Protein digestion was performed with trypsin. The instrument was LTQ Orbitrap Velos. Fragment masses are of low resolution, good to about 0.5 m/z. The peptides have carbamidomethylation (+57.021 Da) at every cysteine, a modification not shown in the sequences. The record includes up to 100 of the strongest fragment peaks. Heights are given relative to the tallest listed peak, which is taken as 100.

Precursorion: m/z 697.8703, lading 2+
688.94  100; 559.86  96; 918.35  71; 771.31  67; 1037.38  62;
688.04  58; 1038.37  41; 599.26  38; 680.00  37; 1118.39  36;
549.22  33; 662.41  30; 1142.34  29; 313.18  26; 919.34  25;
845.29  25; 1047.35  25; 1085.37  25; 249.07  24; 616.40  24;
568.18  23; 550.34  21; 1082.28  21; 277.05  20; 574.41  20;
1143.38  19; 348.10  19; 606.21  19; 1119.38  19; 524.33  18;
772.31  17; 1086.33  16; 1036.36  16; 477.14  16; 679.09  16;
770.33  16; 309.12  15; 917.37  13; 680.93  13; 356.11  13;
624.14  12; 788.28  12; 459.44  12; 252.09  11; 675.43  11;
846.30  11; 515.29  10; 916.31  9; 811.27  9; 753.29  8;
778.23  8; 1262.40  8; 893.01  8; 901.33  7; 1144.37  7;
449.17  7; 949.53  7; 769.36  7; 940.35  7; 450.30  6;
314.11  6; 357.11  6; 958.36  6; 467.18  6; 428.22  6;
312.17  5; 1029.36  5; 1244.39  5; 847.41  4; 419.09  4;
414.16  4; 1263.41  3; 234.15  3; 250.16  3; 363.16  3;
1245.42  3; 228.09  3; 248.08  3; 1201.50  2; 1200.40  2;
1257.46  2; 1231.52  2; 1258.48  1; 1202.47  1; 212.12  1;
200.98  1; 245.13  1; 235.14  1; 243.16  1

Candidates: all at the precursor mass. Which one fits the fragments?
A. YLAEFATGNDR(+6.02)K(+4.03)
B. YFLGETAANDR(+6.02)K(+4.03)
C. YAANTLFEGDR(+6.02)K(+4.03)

Option A, YLAEFATGNDR(+6.02)K(+4.03). b and y ions matched: 18 for A, 6 for B and 7 for C.

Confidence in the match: very high, 99%
Assignments:
  688.94 prec-H2O(2+)
  559.86 y10(2+)
  918.35 y8
  771.31 y7
  599.26 y5
  1118.39 y10
  313.18 y2
  919.34 y8+i
  1047.35 y9
  249.07 a2
  616.40 y11(2+)
  1082.28 b10
  277.05 b2
  348.10 b3
  606.21 b5-H2O
  1119.38 y10+i
  524.33 y9(2+)
  772.31 y7+i
  477.14 b4
  624.14 b5
  515.29 y9-H2O(2+)
  753.29 y7-H2O
  778.23 b7-H2O
  901.33 y8-NH3
  449.17 a4
  428.22 y3
  1029.36 y9-H2O
  1244.39 b11
  1245.42 b11+i
  1231.52 y11